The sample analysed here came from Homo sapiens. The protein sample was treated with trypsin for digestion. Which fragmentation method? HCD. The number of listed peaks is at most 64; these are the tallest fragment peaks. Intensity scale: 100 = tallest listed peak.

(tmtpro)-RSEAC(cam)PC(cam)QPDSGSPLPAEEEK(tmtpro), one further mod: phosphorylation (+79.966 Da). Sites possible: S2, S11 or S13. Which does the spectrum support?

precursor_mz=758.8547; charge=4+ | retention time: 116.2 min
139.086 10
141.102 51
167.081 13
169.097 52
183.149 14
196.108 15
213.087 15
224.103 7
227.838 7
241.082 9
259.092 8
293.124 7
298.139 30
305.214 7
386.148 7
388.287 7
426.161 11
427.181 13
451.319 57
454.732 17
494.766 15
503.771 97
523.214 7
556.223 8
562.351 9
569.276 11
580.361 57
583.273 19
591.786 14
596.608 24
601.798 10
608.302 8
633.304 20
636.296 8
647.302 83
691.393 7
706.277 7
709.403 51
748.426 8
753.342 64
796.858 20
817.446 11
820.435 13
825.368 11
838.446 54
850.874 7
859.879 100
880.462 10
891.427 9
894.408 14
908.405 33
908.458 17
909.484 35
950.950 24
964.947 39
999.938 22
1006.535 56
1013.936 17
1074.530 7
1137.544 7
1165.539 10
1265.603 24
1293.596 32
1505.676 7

The modification is placed on S13, which gives (tmtpro)-RSEAC(cam)PC(cam)QPDSGS(ph)PLPAEEEK(tmtpro). Placement on S13 fits b11++ at 796.858 and b12++ at 825.368; placement on S11 does not. The evidence from b8++ at 647.302, b10++ at 753.342 and b8 at 1293.596 fits S13 and not S2.

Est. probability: 99%
Fragment assignments: y1 (451.319), y2 (580.361), y3 (709.403), y4 (838.446), y5 (909.484), y6 (1006.535), y6++ (503.771), b4 (748.426), b5 (908.458), b5++ (454.732), b7 (1165.539), b7++ (583.273), b8 (1293.596), b8++ (647.302), b10 (1505.676), b10++ (753.342), b11++ (796.858), b12++ (825.368), b15++ (1013.936), y2-H2O (562.351), y3-H2O (691.393), y4-H2O (820.435), y6-H2O++ (494.766), b5-NH3 (891.427), b13-H3PO4++ (859.879), b14-H3PO4++ (908.405), b15-H3PO4++ (964.947), a5 (880.462), a7 (1137.544), a8 (1265.603), internal PA-CO (141.102), internal PA (169.097), internal PD (213.087), internal EE-H2O (241.082), internal EE (259.092), internal PAE (298.139), internal PC(cam)Q (386.148), internal PAEE (427.181), internal PAEEE (556.223), cleaved tag (305.214)